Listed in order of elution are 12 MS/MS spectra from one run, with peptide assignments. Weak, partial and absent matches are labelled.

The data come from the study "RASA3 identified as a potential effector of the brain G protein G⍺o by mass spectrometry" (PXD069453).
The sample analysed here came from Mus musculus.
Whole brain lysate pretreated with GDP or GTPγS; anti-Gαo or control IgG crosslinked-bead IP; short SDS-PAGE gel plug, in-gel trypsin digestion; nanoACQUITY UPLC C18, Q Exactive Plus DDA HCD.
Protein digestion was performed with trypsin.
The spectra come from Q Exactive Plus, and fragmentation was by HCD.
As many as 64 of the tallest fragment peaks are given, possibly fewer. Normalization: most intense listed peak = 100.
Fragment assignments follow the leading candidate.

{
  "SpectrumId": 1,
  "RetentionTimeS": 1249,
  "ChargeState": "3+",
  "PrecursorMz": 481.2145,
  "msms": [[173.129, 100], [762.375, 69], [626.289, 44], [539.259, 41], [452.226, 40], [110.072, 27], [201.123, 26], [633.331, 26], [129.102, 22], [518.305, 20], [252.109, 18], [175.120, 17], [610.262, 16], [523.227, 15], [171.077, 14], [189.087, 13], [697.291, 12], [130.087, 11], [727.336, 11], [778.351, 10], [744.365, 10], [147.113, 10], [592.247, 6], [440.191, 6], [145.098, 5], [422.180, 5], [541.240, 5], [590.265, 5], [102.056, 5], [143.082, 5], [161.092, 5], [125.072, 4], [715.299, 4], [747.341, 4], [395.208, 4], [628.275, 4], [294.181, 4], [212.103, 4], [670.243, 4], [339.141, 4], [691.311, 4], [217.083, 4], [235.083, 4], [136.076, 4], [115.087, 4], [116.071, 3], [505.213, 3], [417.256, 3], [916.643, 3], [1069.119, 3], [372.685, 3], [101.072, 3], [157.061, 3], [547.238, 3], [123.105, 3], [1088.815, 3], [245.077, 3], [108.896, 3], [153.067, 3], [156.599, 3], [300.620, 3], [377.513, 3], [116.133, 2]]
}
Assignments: 175.120 is y(1)+ +R | 395.208 is y(3)+ +GY | 452.226 is y(4)+ +G | 539.259 is y(5)+ +S | 626.289 is y(6)+ +S | 727.336 is y(7)+ +T | 252.109 is b(2)+ +HN | 339.141 is b(3)+ +S | 440.191 is b(4)+ +T | 541.240 is b(5)+ +T | 628.275 is b(6)+ +S | 715.299 is b(7)+ +S | 235.083 is b(2)-NH3+ | 422.180 is b(4)-H2O+ | 523.227 is b(5)-H2O+ | 610.262 is b(6)-H2O+ | 697.291 is b(7)-H2O+ | 110.072 is H immonium | 136.076 is Y immonium
First choice: HNSTTSSTSSGGYR
Match confidence: 0.99
PTMs: none
Monoisotopic mass: 1440.6229 Da
Apparently also in the isolation window: SLEDTKNR/2 at m/z 481.75, with 201.123 is b(2)+ | 417.256 is y(3)+ | 518.305 is y(4)+ | 633.331 is y(5)+ | 762.375 is y(6)+

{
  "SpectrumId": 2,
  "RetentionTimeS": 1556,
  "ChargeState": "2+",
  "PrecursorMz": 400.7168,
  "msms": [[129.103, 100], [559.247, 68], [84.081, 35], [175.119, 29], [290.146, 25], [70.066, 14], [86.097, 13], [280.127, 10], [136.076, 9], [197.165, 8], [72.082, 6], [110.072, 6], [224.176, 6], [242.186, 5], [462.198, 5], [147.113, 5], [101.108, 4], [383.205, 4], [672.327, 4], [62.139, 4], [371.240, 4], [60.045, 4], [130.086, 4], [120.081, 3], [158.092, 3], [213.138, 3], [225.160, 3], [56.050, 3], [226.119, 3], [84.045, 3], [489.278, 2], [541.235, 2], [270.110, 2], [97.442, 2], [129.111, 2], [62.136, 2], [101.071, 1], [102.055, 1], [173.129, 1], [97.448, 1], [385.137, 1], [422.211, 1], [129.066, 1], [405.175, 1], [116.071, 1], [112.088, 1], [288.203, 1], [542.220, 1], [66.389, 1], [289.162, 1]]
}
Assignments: 175.119 is y(1)+ +R | 290.146 is y(2)+ +D | 405.175 is y(3)+ +D | 462.198 is y(4)+ +G | 559.247 is y(5)+ +P | 280.127 is y(5)++ | 672.327 is y(6)+ +L | 242.186 is b(2)+ +KL | 158.092 is y(1)-NH3+ | 541.235 is y(5)-H2O+ | 542.220 is y(5)-NH3+ | 224.176 is b(2)-H2O+ | 225.160 is b(2)-NH3+ | 101.108 is a(1)+ | 270.110 is PGD internal | 385.137 is PGDD internal | 70.066 is P immonium | 84.081 is K-NH3 immonium | 86.097 is L/I immonium | 112.088 is R-NH3 immonium
First choice: KLPGDDR
Match confidence: 0.99
PTMs: none
Monoisotopic mass: 799.4188 Da

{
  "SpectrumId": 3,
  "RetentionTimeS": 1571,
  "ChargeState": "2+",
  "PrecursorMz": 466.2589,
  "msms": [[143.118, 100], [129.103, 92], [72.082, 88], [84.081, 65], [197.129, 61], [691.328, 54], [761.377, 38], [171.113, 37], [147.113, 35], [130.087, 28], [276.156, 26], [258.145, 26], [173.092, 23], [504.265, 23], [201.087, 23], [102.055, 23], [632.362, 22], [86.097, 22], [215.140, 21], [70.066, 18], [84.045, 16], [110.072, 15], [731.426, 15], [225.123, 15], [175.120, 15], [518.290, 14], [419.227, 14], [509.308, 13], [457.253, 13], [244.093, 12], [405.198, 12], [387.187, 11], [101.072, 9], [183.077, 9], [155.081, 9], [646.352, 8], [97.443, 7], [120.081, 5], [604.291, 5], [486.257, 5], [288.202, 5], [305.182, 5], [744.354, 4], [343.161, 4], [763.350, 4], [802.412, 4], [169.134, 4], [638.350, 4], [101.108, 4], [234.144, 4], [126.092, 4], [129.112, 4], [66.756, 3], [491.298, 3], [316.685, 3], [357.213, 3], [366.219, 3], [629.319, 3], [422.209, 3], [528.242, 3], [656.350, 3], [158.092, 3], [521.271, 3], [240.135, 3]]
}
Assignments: 147.113 is y(1)+ +K | 276.156 is y(2)+ +E | 405.198 is y(3)+ +E | 504.265 is y(4)+ +V | 632.362 is y(5)+ +K | 316.685 is y(5)++ | 731.426 is y(6)+ +V | 366.219 is y(6)++ | 201.087 is b(2)+ +EA | 129.103 is y(1)-H2O+ | 130.087 is y(1)-NH3+ | 258.145 is y(2)-H2O+ | 387.187 is y(3)-H2O+ | 486.257 is y(4)-H2O+ | 357.213 is y(6)-H2O++ | 183.077 is b(2)-H2O+ | 509.308 is b(5)-H2O+ | 638.350 is b(6)-H2O+ | 102.055 is a(1)+ | 173.092 is a(2)+ | 457.253 is parent-H2O++ | 72.082 is V immonium | 84.045 is E-H2O immonium | 84.081 is K-NH3 immonium | 101.108 is K immonium
First choice: EAVKVEEK
Match confidence: 0.99
PTMs: none
Monoisotopic mass: 930.5022 Da

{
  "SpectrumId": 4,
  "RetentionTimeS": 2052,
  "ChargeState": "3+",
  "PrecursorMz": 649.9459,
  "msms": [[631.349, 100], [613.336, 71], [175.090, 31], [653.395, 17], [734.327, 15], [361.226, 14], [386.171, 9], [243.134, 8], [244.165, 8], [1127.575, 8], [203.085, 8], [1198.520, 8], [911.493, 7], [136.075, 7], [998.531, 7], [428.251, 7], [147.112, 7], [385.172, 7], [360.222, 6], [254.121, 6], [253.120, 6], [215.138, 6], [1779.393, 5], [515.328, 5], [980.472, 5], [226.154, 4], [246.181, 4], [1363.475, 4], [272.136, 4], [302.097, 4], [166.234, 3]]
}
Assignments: 147.112 is y(1)+ +K | 244.165 is y(2)+ +P | 428.251 is y(4)+ +PS | 653.395 is y(6)+ +PK | 911.493 is y(10)+ | 998.531 is y(11)+ +S | 1127.575 is y(12)+ +E | 203.085 is b(2)+ +AM | 226.154 is y(2)-H2O+ | 175.090 is a(2)+ | 302.097 is GDE internal
First choice: AMGDEDSDESGGGSPKPSPK
Match confidence: 0.90
PTMs: none
Monoisotopic mass: 1946.8164 Da

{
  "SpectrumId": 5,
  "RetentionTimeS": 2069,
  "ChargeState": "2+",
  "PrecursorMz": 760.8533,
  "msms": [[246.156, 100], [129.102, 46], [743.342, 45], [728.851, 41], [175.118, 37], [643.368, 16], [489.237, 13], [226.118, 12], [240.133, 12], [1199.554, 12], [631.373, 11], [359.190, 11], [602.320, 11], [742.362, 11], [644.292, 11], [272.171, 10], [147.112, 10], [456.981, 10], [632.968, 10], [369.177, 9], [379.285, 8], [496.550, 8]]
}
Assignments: 175.118 is y(1)+ +R | 246.156 is y(2)+ +A | 489.237 is y(4)+ +QD | 602.320 is y(5)+ +L | 644.292 is b(5)+ | 1199.554 is y(10)-CH4SO+ | 240.133 is b(2)-H2O+ | 369.177 is b(3)-H2O+ | 359.190 is a(3)+ | 728.851 is parent-CH4SO++
First choice: KEEEQQM(+15.99)LQDAR
Match confidence: 0.90
PTMs: oxidation on M7
Monoisotopic mass: 1519.6937 Da

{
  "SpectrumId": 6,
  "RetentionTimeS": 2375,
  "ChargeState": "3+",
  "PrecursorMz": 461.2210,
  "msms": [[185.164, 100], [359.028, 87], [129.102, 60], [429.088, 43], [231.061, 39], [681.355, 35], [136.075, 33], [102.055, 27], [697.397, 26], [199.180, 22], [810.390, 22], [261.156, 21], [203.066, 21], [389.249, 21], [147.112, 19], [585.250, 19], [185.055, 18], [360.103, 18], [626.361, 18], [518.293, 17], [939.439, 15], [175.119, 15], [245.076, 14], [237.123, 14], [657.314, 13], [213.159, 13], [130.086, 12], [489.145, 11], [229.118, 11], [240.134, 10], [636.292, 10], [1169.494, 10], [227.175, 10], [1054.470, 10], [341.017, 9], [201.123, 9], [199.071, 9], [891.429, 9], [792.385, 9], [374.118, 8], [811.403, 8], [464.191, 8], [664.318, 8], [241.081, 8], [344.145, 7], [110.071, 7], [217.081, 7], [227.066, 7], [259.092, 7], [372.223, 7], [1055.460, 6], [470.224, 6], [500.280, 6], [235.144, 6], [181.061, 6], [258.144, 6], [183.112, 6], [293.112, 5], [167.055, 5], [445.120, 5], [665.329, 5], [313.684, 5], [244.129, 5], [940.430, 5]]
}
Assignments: 147.112 is y(1)+ +K | 261.156 is y(2)+ +N | 389.249 is y(3)+ +K | 518.293 is y(4)+ +E | 681.355 is y(5)+ +Y | 810.390 is y(6)+ +E | 939.439 is y(7)+ +E | 470.224 is y(7)++ | 1054.470 is y(8)+ +D | 1169.494 is y(9)+ +D | 585.250 is y(9)++ | 213.159 is b(2)+ +VI | 129.102 is y(1)-H2O+ | 130.086 is y(1)-NH3+ | 244.129 is y(2)-NH3+ | 372.223 is y(3)-NH3+ | 500.280 is y(4)-H2O+ | 792.385 is y(6)-H2O+ | 185.164 is a(2)+ | 344.145 is IDD internal | 360.103 is DDE internal | 374.118 is DEE internal | 489.145 is DDEE internal | 102.055 is E immonium | 136.075 is Y immonium
First choice: VIDDEEYEKNK
Match confidence: 0.99
PTMs: none
Monoisotopic mass: 1380.6409 Da

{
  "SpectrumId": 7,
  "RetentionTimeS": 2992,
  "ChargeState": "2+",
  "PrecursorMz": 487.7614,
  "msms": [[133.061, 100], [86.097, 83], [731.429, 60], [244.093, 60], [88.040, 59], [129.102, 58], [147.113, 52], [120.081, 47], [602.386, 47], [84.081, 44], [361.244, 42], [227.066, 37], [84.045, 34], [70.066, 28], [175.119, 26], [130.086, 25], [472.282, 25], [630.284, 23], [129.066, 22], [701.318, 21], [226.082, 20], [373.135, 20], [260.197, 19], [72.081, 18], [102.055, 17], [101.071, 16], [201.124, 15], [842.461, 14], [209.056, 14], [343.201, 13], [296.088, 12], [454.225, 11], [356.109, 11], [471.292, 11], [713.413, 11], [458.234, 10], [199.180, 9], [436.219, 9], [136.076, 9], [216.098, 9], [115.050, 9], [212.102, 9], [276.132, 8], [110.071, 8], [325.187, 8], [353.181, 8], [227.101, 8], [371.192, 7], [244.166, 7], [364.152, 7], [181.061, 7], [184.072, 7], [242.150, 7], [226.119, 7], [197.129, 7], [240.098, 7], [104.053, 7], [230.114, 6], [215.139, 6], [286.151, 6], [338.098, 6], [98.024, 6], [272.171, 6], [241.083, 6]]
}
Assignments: 147.113 is y(1)+ +K | 260.197 is y(2)+ +L | 361.244 is y(3)+ +T | 602.386 is y(5)+ +IQ | 731.429 is y(6)+ +E | 244.093 is b(2)+ +DQ | 373.135 is b(3)+ +E | 129.102 is y(1)-H2O+ | 130.086 is y(1)-NH3+ | 471.292 is y(4)-H2O+ | 713.413 is y(6)-H2O+ | 842.461 is y(7)-NH3+ | 226.082 is b(2)-H2O+ | 227.066 is b(2)-NH3+ | 356.109 is b(3)-NH3+ | 88.040 is a(1)+ | 216.098 is a(2)+ | 197.129 is TL-H2O internal | 212.102 is QT-H2O internal | 215.139 is TL internal | 230.114 is QT internal | 242.150 is IQ internal | 353.181 is QEI-H2O internal | 371.192 is QEI internal | 84.045 is E-H2O immonium | 84.081 is K-NH3 immonium | 86.097 is L/I immonium | 101.071 is Q immonium | 102.055 is E immonium
First choice: DQEIQTLK
Match confidence: 0.99
PTMs: none
Monoisotopic mass: 973.5080 Da

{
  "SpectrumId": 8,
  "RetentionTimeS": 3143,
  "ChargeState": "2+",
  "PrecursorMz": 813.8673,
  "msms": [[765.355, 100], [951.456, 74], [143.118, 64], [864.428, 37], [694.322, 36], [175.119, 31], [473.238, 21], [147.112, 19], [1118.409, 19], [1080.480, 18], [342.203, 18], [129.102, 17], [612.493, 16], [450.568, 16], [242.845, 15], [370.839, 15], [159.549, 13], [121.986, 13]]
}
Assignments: 147.112 is y(1)+ +K | 694.322 is y(6)+ | 765.355 is y(7)+ +A | 864.428 is y(8)+ +V | 951.456 is y(9)+ +S | 1080.480 is y(10)+ +E | 129.102 is y(1)-H2O+ | 143.118 is a(2)+
First choice: GISSDSESVASC(+57.02)NSVK
Match confidence: 0.90
PTMs: carbamidomethylation on C12
Monoisotopic mass: 1625.7203 Da

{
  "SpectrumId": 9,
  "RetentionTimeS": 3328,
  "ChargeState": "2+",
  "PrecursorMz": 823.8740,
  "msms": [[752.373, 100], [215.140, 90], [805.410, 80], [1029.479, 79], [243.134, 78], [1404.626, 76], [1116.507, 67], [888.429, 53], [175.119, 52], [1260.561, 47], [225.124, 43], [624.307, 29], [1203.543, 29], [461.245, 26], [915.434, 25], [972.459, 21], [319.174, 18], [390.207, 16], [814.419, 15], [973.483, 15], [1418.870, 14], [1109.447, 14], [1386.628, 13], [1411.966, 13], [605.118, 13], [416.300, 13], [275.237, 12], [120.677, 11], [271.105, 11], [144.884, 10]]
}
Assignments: 175.119 is y(1)+ +R | 319.174 is y(3)+ +GS | 390.207 is y(4)+ +A | 461.245 is y(5)+ +A | 624.307 is y(6)+ +Y | 752.373 is y(8)+ +GA | 915.434 is y(9)+ +Y | 972.459 is y(10)+ +G | 1029.479 is y(11)+ +G | 1116.507 is y(12)+ +S | 1203.543 is y(13)+ +S | 1260.561 is y(14)+ +G | 1404.626 is y(16)+ +SG | 243.134 is b(2)+ +LE | 225.124 is b(2)-H2O+ | 215.140 is a(2)+
First choice: LESGGSSGGYGAYAAGSR
Match confidence: 0.99
PTMs: none
Monoisotopic mass: 1645.7332 Da

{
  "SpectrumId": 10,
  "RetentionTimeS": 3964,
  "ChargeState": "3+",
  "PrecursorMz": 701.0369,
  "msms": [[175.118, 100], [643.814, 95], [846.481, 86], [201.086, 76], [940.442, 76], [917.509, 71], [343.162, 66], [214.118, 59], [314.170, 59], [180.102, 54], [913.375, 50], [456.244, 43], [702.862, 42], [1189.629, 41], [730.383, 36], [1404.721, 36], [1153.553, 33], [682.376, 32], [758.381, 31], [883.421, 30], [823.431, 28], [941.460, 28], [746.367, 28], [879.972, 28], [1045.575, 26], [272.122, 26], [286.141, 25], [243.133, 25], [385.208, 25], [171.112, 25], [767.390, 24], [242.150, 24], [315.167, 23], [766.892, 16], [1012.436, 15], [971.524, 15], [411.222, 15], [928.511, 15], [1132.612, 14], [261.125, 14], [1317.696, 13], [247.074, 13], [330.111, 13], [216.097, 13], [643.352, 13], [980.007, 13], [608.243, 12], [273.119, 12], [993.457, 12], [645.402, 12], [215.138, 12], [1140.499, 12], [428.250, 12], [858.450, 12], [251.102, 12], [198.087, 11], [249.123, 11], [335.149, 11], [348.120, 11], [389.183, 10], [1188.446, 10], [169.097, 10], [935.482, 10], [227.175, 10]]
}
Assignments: 175.118 is y(1)+ +R | 645.402 is y(5)+ | 846.481 is y(8)+ +GGS | 917.509 is y(9)+ +A | 1045.575 is y(10)+ +Q | 1132.612 is y(11)+ +S | 1189.629 is y(12)+ +G | 1317.696 is y(13)+ +Q | 1404.721 is y(14)+ +S | 702.862 is y(14)++ | 766.892 is y(15)++ +Q | 823.431 is y(16)++ +L | 879.972 is y(17)++ +L | 980.007 is y(19)++ +AE | 214.118 is b(3)+ +AAA | 343.162 is b(4)+ +E | 456.244 is b(5)+ +L | 758.381 is y(15)-NH3++ | 935.482 is y(18)-H2O++ | 767.390 is b(8)-NH3+ | 315.167 is a(4)+ | 428.250 is a(5)+ | 198.087 is QS-H2O internal | 201.086 is AE internal | 215.138 is TL internal | 216.097 is QS internal | 227.175 is LL internal | 242.150 is LQ internal | 243.133 is EL internal | 272.122 is AAE internal | 273.119 is SQG internal | 314.170 is AEL internal | 385.208 is AAEL internal
First choice: AAAELLQSQGSQAGGSQTLKR
Match confidence: 0.99
PTMs: none
Monoisotopic mass: 2100.0923 Da

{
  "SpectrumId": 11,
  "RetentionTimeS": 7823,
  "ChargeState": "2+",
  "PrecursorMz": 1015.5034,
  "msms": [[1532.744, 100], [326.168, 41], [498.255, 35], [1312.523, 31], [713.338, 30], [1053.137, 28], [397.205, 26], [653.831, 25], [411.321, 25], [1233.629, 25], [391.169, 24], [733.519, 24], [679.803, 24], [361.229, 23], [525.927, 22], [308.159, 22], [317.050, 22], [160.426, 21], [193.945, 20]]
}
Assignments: 1233.629 is y(11)+ | 1532.744 is y(14)+ +PAM | 326.168 is b(3)+ +(-17.03)-QTL | 397.205 is b(4)+ +A | 498.255 is b(5)+ +T | 308.159 is b(3)-H2O+
First choice: (-17.03)-QTLATPAMGDIQIGMEDKK
Match confidence: 0.60

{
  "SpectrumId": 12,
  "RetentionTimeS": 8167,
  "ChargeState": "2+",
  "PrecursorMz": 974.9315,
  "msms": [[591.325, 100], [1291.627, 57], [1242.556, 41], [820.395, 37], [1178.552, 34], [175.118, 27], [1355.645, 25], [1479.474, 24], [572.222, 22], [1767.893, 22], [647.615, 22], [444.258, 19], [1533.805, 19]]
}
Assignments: 175.118 is y(1)+ +R | 444.258 is y(4)+ +PTA | 591.325 is y(5)+ +F | 820.395 is y(8)+ +GGD | 1242.556 is y(12)+ | 1355.645 is y(13)+ +L | 1178.552 is y(12)-CH4SO+
First choice: YPDSMLGAM(+15.99)FGGDFPTAR
Match confidence: 0.90
PTMs: oxidation on M9
Monoisotopic mass: 1947.8495 Da